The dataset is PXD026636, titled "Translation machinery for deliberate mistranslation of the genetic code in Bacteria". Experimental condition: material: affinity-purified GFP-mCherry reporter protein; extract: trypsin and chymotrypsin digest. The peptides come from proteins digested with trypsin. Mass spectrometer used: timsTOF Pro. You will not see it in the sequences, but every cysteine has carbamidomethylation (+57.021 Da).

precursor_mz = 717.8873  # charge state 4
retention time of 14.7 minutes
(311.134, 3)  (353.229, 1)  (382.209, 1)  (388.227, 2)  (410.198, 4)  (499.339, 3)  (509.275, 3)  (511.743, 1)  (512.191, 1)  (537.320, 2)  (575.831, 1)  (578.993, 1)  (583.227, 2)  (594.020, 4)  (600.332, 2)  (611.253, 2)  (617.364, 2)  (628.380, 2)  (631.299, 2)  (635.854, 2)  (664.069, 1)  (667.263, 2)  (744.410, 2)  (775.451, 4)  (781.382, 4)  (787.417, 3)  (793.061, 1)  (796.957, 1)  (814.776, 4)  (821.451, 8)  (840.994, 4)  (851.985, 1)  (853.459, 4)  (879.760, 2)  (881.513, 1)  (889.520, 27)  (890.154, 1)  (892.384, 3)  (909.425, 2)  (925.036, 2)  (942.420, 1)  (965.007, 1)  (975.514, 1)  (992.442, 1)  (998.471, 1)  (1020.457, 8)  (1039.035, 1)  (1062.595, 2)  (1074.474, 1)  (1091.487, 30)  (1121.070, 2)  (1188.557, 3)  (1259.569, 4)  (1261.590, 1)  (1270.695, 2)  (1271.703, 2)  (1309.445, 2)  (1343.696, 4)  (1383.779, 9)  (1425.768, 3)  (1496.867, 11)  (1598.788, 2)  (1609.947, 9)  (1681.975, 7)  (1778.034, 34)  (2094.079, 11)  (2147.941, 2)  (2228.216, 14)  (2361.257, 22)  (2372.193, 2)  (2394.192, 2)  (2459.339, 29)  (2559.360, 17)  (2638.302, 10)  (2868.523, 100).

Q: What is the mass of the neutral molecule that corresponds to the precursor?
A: 2867.520 Da, calculated as (m/z − 1.00728) × 4.

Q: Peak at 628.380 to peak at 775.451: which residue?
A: The gap equals 147.071 and corresponds to phenylalanine (F), which has a residue mass of 147.068.

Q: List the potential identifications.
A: [-17.0265]-QAQVVMHDQAPALIIAHSTVFEPVRK (very strong)

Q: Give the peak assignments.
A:
| m/z | ion |
|---|---|
| 311.134 | b3 |
| 353.229 | internal PVR |
| 382.209 | a4 |
| 388.227 | y6^2 |
| 410.198 | b4 |
| 499.339 | y4 |
| 509.275 | b5 |
| 512.191 | internal MHDQ |
| 537.320 | y14^3 |
| 600.332 | y10^2 |
| 628.380 | y5 |
| 635.854 | y11^2 |
| 775.451 | y6 |
| 787.417 | y21^3 |
| 796.957 | y14-NH3^2 |
| 840.994 | y15^2 |
| 853.459 | y23^3 |
| 889.520 | y16^2 |
| 892.384 | b8 |
| 925.036 | y17^2 |
| 1020.457 | b9 |
| 1039.035 | b20-NH3^2 |
| 1062.595 | y9 |
| 1074.474 | b10-NH3 |
| 1091.487 | b10 |
| 1121.070 | b21^2 |
| 1188.557 | b11 |
| 1259.569 | b12 |
| 1270.695 | y11 |
| 1271.703 | y11 isotope |
| 1383.779 | y12 |
| 1496.867 | y13 |
| 1609.947 | y14 |
| 1778.034 | y16 |
| 2094.079 | b20 |
| 2459.339 | y22 |
| 2868.523 | p |

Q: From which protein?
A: Dipeptide-binding protein (dppA, P23847), residues 489 to 514.